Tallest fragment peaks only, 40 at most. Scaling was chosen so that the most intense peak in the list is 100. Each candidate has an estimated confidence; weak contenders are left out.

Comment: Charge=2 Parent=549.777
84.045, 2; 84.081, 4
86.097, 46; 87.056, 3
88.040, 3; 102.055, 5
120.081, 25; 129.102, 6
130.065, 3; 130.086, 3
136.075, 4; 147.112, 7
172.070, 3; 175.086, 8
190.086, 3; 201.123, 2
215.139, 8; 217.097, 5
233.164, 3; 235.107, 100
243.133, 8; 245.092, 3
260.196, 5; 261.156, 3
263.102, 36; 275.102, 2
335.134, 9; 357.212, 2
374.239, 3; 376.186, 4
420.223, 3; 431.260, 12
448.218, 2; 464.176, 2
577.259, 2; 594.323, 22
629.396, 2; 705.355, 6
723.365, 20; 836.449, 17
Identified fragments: 147.112 = y1+ +K; 260.196 = y2+ +I; 374.239 = y3+ +N; 431.260 = y4+ +G; 594.323 = y5+ +Y; 723.365 = y6+ +E; 836.449 = y7+ +L; 263.102 = b2+ +DF; 376.186 = b3+ +L; 129.102 = y1-H2O+; 130.086 = y1-NH3+; 357.212 = y3-NH3+; 705.355 = y6-H2O+; 245.092 = b2-H2O+; 88.040 = a1+; 235.107 = a2+; 172.070 = int. GN; 215.139 = int. LE-CO; 243.133 = int. LE; 335.134 = int. YGN; 448.218 = int. YGNI; 464.176 = int. EYGN; 84.045 = immonium E-H2O; 84.081 = immonium K-NH3; 86.097 = immonium L/I; 87.056 = immonium N; 102.055 = immonium E; 120.081 = immonium F; 136.075 = immonium Y
Best match: DFLEYGNIK
Confidence in the match: 0.99
Mods: none | Formula: C51H75N11O16 | Calculated monoisotopic mass: 1097.5393 Da | Intensity explained: 91% | Cleavages seen: 7 of 8 | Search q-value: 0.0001 | Observed mass: 1097.539 Da | Stretches of unproven order: D1-F2

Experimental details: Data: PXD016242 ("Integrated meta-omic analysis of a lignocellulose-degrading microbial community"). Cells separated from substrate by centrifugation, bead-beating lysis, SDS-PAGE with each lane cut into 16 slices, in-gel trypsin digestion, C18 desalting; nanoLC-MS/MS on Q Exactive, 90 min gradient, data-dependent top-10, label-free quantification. Sample conditions: organism: SEM1b microbial consortium (Ruminiclostridium thermocellum, Coprothermobacter proteolyticus, Methanothermobacter thermautotrophicus and others); material: cells from culture; medium: spruce cellulose medium; time: 18 h. Cleaved with trypsin. The mass spectrometer used was Q Exactive, with HCD as the fragmentation method.